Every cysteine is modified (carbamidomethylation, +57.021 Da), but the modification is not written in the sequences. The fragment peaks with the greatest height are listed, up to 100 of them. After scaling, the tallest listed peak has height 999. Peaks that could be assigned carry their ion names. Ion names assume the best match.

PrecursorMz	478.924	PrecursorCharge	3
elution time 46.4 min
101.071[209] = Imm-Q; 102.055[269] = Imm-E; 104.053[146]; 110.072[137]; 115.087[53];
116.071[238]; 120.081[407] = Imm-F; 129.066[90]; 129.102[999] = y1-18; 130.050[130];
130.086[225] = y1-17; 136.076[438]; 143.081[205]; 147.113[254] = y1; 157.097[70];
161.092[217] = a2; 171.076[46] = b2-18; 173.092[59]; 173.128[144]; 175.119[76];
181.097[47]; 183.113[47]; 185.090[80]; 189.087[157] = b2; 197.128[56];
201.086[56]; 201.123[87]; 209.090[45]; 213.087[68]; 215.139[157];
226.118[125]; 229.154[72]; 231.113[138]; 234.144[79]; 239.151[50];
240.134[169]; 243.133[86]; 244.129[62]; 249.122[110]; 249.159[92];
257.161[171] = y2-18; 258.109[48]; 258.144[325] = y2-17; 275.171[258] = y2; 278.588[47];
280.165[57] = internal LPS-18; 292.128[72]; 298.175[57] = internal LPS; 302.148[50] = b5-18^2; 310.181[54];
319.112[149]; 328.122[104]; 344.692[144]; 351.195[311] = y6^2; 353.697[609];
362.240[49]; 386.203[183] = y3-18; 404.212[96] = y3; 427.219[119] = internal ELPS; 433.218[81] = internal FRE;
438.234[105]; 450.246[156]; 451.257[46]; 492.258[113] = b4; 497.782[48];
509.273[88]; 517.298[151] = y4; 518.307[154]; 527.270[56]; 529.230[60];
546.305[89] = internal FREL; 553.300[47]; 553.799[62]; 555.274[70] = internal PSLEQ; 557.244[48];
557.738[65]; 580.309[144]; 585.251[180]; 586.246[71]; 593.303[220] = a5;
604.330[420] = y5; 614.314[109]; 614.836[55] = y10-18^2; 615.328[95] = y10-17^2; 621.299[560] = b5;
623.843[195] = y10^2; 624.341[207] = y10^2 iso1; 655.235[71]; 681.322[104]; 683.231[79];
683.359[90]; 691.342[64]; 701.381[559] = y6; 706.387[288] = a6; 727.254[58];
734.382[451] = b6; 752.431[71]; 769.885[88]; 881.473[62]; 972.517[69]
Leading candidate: STFRELPSLEQK [99%]
Mods: none; Molecular formula: C63H103N17O21; Theoretical neutral mass: 1433.7514 Da; Matched intensity: 54%; Bond coverage: 9 of 11; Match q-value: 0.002; Protein match: Collagen alpha-3(VI) chain (COL6A3, P12111); Position in protein: 1392-1403; Cleavage: one end was not made by the enzyme

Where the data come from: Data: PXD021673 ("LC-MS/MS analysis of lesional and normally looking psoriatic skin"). The origin of the sample is Homo sapiens. Sample conditions: material: healthy skin; clinical group: healthy volunteer. Proteins were subjected to digestion with trypsin. Tandem mass spectra were obtained on Q Exactive by means of HCD fragmentation.